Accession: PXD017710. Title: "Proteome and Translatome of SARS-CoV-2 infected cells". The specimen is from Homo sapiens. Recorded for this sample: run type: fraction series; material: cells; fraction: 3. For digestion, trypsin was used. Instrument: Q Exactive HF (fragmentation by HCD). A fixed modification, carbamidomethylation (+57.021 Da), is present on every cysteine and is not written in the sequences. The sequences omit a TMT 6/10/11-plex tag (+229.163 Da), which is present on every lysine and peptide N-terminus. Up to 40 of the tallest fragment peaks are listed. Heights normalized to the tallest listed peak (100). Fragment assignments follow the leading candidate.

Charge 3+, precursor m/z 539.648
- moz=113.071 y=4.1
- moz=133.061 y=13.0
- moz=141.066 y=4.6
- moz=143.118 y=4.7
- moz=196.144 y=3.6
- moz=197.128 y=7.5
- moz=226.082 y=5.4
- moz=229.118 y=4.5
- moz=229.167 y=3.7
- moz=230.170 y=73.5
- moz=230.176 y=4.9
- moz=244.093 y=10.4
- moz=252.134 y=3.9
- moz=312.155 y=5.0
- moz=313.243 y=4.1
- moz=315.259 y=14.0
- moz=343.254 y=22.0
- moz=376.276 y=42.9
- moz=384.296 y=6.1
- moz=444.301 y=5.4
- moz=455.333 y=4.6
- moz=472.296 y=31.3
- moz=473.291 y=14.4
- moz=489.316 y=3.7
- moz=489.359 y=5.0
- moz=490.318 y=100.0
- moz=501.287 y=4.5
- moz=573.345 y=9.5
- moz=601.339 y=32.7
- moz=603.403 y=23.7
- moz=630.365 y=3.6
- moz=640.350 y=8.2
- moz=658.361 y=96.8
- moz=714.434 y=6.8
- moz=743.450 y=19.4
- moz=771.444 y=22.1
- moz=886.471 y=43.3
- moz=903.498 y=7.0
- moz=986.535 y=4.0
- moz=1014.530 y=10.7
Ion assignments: 376.28 [y_1 +K], 490.32 [y_2 +N], 603.40 [y_3 +I], 343.25 [b_1 +I], 472.30 [b_2 +E], 601.34 [b_3 +E], 658.36 [b_4 +G], 771.44 [b_5 +L], 886.47 [b_6 +D], 1014.53 [b_7 +Q], 473.29 [y_2-17], 714.43 [y_4-17], 640.35 [b_4-18], 315.26 [a_1], 444.30 [a_2], 573.35 [a_3], 630.37 [a_4], 743.45 [a_5], 986.54 [a_7], 229.12 [internal LD], 244.09 [internal DQ], 230.17 [tag ion]
First choice: IEEGLDQINK (almost certain, 99%)
Molecular formula: C65[13C]8H123N15[15N]2O23; Calculated monoisotopic mass: 1615.9187 Da; Explained intensity: 86%; Protein: Synaptosomal-associated protein 23 (SNAP23, O00161); Protein's organism: Homo sapiens; Measured neutral mass: 1615.922 Da; Order not fixed by the main ion series: none